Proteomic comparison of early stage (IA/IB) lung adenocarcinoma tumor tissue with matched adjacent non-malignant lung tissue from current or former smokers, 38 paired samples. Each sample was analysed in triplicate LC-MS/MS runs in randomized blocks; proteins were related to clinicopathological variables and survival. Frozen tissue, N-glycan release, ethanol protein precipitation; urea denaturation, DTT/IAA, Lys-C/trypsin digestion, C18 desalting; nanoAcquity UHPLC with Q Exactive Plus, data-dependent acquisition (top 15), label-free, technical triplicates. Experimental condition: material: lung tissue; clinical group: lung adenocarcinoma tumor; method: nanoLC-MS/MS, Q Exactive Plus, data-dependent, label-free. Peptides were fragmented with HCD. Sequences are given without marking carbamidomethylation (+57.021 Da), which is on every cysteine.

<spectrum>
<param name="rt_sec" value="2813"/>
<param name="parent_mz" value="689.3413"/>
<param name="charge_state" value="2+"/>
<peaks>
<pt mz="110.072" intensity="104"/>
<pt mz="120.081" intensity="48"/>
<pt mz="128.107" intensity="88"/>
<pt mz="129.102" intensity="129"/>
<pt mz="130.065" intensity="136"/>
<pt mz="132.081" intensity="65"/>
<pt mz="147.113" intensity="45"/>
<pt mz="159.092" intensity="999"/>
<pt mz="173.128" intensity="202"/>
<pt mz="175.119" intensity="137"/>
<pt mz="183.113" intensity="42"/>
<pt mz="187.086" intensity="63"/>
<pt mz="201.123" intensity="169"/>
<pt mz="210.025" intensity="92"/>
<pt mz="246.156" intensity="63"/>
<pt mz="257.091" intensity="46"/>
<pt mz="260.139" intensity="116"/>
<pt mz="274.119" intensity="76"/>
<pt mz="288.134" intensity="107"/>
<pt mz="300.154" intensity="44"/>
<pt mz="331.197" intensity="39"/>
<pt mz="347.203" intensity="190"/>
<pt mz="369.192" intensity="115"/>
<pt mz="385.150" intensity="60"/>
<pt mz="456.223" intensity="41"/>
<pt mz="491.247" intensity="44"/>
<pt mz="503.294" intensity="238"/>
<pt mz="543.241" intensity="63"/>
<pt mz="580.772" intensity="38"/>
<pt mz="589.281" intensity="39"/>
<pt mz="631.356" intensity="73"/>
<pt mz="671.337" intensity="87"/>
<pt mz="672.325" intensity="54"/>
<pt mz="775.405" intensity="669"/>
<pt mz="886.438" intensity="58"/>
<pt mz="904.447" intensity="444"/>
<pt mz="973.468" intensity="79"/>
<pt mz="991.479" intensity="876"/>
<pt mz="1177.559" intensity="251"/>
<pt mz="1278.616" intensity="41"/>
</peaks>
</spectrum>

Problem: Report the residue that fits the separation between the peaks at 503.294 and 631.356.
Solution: Subtraction gives 128.062, which matches the residue mass of glutamine (Q) (128.059).

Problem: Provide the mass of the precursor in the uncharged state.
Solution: M = (m/z − 1.00728) × 2 = 1376.668 Da.

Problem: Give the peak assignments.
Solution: 175.119 y1+ +R | 246.156 y2+ +A | 347.203 y3+ +T | 503.294 y5+ +GV | 631.356 y6+ +Q | 775.405 y8+ +SG | 904.447 y9+ +E | 991.479 y10+ +S | 1177.559 y11+ +W | 589.281 y11++ | 1278.616 y12+ +T | 201.123 b2+ +VT | 886.438 y9-H2O+ | 973.468 y10-H2O+ | 580.772 y11-NH3++ | 183.113 b2-H2O+ | 369.192 b3-H2O+ | 456.223 b4-H2O+ | 173.128 a2+ | 260.139 internal-TW-CO | 274.119 internal-WS | 288.134 internal-TW | 159.092 imm. W

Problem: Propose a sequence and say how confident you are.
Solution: VTWSESGQGVTAR [0.99]

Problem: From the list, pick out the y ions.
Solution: y1, y2, y3, y5, y6, y8, y9, y10, y11 and y12.

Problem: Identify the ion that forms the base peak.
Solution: m/z 159.092 represents imm. W, namely the immonium ion of tryptophan.

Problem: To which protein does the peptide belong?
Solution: Immunoglobulin heavy constant alpha 1 (IGHA1, P01876), residues 39 to 51.